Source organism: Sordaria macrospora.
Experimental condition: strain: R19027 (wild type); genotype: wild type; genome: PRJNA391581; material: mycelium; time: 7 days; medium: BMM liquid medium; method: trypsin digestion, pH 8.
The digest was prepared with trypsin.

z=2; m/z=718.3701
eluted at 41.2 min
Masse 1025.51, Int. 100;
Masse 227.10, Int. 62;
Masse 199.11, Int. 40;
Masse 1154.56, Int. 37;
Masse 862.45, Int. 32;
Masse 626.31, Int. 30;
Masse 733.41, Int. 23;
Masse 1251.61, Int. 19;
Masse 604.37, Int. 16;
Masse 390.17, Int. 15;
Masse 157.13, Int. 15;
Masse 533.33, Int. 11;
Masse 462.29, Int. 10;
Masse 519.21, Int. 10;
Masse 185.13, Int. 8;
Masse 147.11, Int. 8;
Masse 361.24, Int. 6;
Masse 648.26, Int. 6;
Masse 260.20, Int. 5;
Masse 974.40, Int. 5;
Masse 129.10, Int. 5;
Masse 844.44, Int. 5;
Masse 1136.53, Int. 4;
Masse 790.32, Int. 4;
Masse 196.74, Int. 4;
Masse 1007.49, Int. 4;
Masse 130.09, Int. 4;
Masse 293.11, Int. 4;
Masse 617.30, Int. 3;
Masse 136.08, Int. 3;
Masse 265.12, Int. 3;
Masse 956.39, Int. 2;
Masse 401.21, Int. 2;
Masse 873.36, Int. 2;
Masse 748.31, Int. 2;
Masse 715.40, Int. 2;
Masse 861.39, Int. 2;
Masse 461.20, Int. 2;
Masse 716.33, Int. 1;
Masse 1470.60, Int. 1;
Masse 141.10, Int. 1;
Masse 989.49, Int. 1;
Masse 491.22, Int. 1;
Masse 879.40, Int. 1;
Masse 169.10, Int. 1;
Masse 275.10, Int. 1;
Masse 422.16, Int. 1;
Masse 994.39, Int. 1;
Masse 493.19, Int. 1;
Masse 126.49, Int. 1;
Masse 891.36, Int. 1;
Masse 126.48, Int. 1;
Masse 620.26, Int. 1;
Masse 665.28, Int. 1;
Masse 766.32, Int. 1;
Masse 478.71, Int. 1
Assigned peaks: y1 +K (147.11) | y2 +L (260.20) | y3 +T (361.24) | y4 +T (462.29) | y5 +A (533.33) | y6 +A (604.37) | y7 +E (733.41) | y8 +E (862.45) | y9 +Y (1025.51) | y10 +E (1154.56) | y11 +P (1251.61) | y11 2+ (626.31) | b2 +LA (185.13) | y1-H2O (129.10) | y1-NH3 (130.09) | y7-H2O (715.40) | y8-H2O (844.44) | y11-H2O 2+ (617.30) | a2 (157.13) | internal-AP-CO (141.10) | internal-AP (169.10) | internal-PE-CO (199.11) | internal-PE (227.10) | internal-EY-CO (265.12) | internal-EY-H2O (275.10) | internal-EY (293.11) | internal-PEY (390.17) | internal-EYE (422.16) | internal-APEY (461.20) | internal-YEEA (493.19) | internal-PEYE (519.21) | internal-PEYEE (648.26) | imm. Y (136.08)
First choice: LAPEYEEAATTLK
Confidence in the match: confident, 99%
Modifications: none
Chemical formula: C64H102N14O23
Calculated monoisotopic mass: 1434.7242 Da
Error: +1.0 ppm
Explained intensity: 91%
Cleavages seen: 11 of 12
From protein: Protein disulfide-isomerase (SMACR_00384, A0A8S8ZR77)
Order not fixed by the main ion series: L1-A2